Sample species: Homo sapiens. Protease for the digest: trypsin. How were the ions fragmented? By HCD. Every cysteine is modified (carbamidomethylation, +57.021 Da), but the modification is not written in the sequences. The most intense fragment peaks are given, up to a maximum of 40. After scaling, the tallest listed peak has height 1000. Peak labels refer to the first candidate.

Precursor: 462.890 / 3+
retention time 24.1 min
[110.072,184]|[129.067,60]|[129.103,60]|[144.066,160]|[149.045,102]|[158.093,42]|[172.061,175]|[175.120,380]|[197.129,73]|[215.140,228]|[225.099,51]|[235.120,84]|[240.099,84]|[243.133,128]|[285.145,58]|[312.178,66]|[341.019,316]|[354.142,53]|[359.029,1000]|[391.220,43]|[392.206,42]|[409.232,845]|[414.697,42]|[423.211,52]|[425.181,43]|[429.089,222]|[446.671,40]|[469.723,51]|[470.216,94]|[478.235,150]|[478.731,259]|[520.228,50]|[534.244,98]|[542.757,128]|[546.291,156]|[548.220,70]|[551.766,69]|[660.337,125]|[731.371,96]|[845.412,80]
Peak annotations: 175.120 -> y1 +R, 312.178 -> y2 +H, 409.232 -> y3 +P, 546.291 -> y4 +H, 660.337 -> y5 +N, 731.371 -> y6 +A, 845.412 -> y7 +N, 423.211 -> y7 2+, 551.766 -> y9 2+ +EQ, 172.061 -> b1 +(+42.01)-E, 285.145 -> b2 +L, 158.093 -> y1-NH3, 391.220 -> y3-H2O, 392.206 -> y3-NH3, 414.697 -> y7-NH3 2+, 478.731 -> y8-NH3 2+, 542.757 -> y9-H2O 2+, 144.066 -> a1, 215.140 -> internal-LE-CO, 235.120 -> internal-HP, 243.133 -> internal-LE, 110.072 -> H immonium
Assignment: (+42.01)-ELEQNANHPHR (99%)
Chemical formula: C57H87N21O20
Share of listed intensity explained: 57%
Residues the ladder does not order: E3-Q4